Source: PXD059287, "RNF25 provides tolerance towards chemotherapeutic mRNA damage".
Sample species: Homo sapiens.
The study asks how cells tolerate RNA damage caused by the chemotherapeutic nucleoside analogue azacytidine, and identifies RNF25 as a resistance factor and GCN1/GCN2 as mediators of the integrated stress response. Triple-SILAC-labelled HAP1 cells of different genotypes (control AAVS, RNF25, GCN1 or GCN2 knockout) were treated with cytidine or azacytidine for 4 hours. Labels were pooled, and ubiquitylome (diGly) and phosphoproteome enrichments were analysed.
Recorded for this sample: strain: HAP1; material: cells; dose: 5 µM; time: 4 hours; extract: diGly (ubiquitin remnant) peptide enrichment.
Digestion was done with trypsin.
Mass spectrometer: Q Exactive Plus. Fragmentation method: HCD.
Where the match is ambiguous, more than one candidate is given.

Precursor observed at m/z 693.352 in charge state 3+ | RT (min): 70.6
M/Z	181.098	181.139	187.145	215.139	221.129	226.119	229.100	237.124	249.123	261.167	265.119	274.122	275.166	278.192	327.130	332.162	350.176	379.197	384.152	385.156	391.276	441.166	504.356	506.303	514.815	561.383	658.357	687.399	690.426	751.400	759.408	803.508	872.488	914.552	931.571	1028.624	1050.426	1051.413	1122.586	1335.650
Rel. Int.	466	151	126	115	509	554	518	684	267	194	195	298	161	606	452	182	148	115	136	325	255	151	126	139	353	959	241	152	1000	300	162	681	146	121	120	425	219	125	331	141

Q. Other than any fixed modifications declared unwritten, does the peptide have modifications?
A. Yes, the peptide carries a heavy SILAC label on R20.

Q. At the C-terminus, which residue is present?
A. That is arginine (R).

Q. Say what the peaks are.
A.
y1 181.139
a2 221.129
internal PQ 226.119
b2 249.123
y2-NH3 261.167
y2 278.192
internal PGGD 327.130
b3-H2O 332.162
b3 350.176
y3 391.276
y4 504.356
y9-NH3++ 506.303
y9++ 514.815
y5 561.383
y6 690.426
y7 803.508
y8-NH3 914.552
y8 931.571
y9 1028.624
b11 1050.426

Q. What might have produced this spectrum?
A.
  TFTMEGGPGGDPQLEGLIPR[+6.0201] 99%

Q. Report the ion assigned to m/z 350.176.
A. The peak at m/z 350.176 is b3: the first 3 residues (TFT), charge 1+.

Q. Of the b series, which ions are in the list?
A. b2, b3 and b11.

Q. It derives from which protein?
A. Kinesin-like protein KIFC1 (KIFC1, Q9BW19), residues 417 to 436.